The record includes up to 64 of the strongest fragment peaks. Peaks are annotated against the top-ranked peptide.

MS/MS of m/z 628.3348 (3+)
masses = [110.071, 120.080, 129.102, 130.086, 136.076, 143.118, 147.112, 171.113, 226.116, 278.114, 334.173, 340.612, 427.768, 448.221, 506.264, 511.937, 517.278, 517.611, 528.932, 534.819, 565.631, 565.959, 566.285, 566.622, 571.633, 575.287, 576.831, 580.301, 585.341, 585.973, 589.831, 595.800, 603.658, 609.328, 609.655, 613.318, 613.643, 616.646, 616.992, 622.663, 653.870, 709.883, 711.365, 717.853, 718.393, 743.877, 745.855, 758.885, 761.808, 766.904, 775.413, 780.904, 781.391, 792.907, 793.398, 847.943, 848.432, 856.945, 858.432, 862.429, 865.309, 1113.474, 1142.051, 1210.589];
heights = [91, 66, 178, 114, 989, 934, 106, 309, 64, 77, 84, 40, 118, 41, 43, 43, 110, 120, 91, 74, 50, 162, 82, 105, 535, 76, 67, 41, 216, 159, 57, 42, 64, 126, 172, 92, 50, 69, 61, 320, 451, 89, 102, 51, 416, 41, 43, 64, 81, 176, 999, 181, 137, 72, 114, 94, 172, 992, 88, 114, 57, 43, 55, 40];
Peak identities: 147.112 -> y1 | 427.768 -> y7++ | 534.819 -> y9++ | 585.341 -> y10++ | 653.870 -> y11++ | 718.393 -> y12++ | 775.413 -> y13++ | 517.278 -> y13+++ | 856.945 -> y14++ | 571.633 -> y14+++ | 609.328 -> y15+++ | 171.113 -> b2 | 334.173 -> b3 | 448.221 -> b4 | 129.102 -> y1-H2O | 130.086 -> y1-NH3 | 576.831 -> y10-NH3++ | 709.883 -> y12-NH3++ | 766.904 -> y13-NH3++ | 847.943 -> y14-H2O++ | 848.432 -> y14-NH3++ | 143.118 -> a2 | 622.663 -> parent-NH3+++ | 278.114 -> int YN | 110.071 -> immonium H | 136.076 -> immonium Y | 517.611 -> y13+++ 13C
Best hit: GLYNEHTVDRAPLRNK
Conf.: 0.99
Runners-up: nothing close
Theoretical neutral mass: 1881.9809 Da
Protein match: RNA demethylase ALKBH5 (ALKBH5, Q6P6C2)
Location: 117-132
Measured neutral mass: 1881.983 Da

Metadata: Sample source (organism): Homo sapiens. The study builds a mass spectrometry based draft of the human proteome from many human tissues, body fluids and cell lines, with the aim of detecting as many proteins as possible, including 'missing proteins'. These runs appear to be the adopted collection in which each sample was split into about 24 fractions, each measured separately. Proteolysis was carried out with trypsin. The peptide ions were fragmented by HCD.